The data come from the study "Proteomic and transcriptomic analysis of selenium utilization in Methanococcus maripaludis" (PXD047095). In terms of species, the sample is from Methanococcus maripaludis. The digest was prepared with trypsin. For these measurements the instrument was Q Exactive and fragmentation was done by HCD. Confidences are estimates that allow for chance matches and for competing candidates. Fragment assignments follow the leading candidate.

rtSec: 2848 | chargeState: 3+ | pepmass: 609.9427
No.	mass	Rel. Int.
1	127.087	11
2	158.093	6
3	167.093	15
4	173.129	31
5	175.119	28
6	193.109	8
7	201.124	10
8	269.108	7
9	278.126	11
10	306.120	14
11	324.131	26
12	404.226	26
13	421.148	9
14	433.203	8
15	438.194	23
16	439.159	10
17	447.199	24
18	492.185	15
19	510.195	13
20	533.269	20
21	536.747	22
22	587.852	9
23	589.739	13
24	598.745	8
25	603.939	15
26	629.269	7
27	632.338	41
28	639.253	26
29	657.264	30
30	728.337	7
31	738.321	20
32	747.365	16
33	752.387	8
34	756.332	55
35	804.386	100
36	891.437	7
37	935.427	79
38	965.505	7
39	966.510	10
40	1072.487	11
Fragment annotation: y1-17 = 158.093; y1 = 175.119; int HM = 269.108; b2-18 = 306.120; b2 = 324.131; y4 = 404.226; b3-18 = 421.148; b7-18^2+ = 438.194; b3 = 439.159; b7^2+ = 447.199; b4-18 = 492.185; b4 = 510.195; y5 = 533.269; y10^2+ = 536.747; b10-18^2+ = 589.739; b10^2+ = 598.745; precursor-18^3+ = 603.939; a5 = 629.269; y6 = 632.338; b5-18 = 639.253; b5 = 657.264; a6 = 728.337; b6-18 = 738.321; y7 = 747.365; b6 = 756.332; y8 = 804.386; y9 = 935.427; y10 = 1072.487
Plausible peptides:
  (cam)-EHDAFVHMGDVEGATR | 40%
  EH(cam)DAFVHMGDVEGATR | 25%
  E(cam)HDAFVHMGDVEGATR | 10%
Observed mass: 1826.806 Da